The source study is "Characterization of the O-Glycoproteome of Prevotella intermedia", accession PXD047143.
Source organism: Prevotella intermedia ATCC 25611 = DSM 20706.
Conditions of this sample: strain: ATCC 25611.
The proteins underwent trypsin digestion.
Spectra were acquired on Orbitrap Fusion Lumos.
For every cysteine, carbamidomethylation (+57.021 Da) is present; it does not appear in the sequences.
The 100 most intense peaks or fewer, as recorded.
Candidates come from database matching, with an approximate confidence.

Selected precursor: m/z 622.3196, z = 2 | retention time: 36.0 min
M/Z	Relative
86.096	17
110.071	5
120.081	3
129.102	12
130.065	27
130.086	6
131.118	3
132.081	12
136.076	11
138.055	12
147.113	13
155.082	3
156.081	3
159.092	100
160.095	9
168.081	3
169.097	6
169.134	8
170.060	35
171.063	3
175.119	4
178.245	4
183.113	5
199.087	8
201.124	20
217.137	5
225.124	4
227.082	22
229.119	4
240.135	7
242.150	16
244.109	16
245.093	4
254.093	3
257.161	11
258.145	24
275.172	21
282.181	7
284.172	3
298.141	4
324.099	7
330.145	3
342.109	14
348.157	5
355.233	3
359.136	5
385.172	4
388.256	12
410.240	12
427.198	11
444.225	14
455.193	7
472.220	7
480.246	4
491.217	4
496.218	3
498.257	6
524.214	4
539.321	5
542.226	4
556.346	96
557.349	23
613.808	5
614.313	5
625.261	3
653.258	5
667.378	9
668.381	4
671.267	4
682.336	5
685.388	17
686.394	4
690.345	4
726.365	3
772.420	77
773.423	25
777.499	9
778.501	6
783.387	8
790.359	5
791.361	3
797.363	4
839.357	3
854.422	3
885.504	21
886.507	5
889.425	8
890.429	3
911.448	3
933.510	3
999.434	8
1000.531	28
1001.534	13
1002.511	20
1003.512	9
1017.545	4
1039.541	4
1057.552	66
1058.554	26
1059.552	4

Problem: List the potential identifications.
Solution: WGN[+0.9840]LSEPAIQK (prob. 0.99)

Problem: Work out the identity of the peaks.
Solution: 147.113 y1, 275.172 y2, 388.256 y3, 556.346 y5, 685.388 y6, 772.420 y7, 885.504 y8, 1000.531 y9, 1057.552 y10, 244.109 b2, 359.136 b3, 472.220 b4, 129.102 y1-H2O, 130.086 y1-NH3, 257.161 y2-H2O, 258.145 y2-NH3, 539.321 y5-NH3, 667.378 y6-H2O, 1039.541 y10-H2O, 342.109 b3-NH3, 455.193 b4-NH3, 542.226 b5-NH3, 671.267 b6-NH3, 839.357 b8-NH3, 444.225 a4, 613.808 parent-NH3²⁺, 169.097 int PA, 183.113 int LS-H2O, 201.124 int LS, 229.119 int N[+0.9840]L, 242.150 int IQ, 282.181 int PAI, 298.141 int EPA, 385.172 int SEPA, 410.240 int PAIQ, 86.096 L/I immonium, 159.092 W immonium, 160.095 W immonium+i, 557.349 y5+i, 614.313 parent-NH3²⁺+i, 668.381 y6-H2O+i, 686.394 y6+i, 773.423 y7+i, 886.507 y8+i, 1001.534 y9+i, 1058.554 y10+i, 1059.552 y10+2i

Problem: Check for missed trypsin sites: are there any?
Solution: None present.

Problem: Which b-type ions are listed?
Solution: b2, b3 and b4.